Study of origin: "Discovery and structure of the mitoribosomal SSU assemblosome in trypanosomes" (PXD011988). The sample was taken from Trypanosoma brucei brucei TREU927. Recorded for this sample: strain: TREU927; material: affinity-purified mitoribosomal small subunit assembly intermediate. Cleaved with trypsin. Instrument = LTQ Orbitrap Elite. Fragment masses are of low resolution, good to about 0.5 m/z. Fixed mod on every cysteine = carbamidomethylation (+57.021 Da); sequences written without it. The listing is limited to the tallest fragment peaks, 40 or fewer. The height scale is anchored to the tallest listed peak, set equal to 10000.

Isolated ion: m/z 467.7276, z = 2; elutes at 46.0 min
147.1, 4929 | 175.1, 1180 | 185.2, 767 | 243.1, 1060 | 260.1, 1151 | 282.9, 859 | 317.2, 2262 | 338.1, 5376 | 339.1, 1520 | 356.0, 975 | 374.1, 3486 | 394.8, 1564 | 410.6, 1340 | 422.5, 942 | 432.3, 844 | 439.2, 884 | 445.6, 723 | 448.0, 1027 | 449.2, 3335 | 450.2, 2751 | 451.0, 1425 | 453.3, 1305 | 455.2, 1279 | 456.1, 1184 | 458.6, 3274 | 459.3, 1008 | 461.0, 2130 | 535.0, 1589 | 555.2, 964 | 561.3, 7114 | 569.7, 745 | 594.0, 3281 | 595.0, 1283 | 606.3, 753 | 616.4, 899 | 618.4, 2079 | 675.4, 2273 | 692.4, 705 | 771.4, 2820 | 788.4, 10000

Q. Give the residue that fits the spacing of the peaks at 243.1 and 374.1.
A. Between the peaks lies a gap of 131.0, matching methionine (M), for which the residue mass is 131.0.

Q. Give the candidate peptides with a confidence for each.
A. QNMPFGLQ, very strong

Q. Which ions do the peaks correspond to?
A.
y1+	147.1
b2+	243.1
y2+	260.1
y3+	317.2
b3+	374.1
b4-H2O+	453.3
precursor-H2O++	458.6
y5+	561.3
b5+	618.4
b6+ or y6-NH3+	675.4
y6+	692.4
b7-NH3+	771.4
b7+	788.4

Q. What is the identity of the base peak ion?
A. The peak at m/z 788.4 is b7+: the first 7 residues (QNMPFGL), charge 1+.

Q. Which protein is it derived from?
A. Rhodanese domain-containing protein (Tb06.30P15.560, Q586G5), residues 240 to 247.

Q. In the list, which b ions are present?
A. b2, b3, b5 and b7.